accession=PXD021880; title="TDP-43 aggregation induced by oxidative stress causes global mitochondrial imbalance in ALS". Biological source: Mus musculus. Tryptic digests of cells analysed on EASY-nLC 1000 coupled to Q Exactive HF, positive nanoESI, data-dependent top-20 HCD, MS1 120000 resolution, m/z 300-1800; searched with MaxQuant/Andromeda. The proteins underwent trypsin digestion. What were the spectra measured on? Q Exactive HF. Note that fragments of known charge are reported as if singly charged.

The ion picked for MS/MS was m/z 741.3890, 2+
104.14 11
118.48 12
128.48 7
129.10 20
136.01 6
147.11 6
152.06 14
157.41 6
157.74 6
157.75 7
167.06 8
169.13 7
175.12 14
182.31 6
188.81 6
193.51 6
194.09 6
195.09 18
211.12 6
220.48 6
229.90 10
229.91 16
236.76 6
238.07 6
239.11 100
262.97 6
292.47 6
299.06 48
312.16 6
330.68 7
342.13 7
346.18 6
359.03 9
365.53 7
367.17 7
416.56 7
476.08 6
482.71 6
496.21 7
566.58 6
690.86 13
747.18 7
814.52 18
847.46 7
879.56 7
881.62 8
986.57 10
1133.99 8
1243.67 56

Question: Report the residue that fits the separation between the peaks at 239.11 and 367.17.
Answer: The separation is 128.06, consistent with glutamine (Q) at residue mass 128.06.

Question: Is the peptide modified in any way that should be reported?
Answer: The answer is no.

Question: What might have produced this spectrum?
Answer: THQEGDILLVNSR, probability 0.99

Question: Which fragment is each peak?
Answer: y1 at 175.12, a2 at 211.12, b2 at 239.11, b3 at 367.17, b4 at 496.21, y12^2 at 690.86, y7 at 814.52, y9 at 986.57, y11 at 1243.67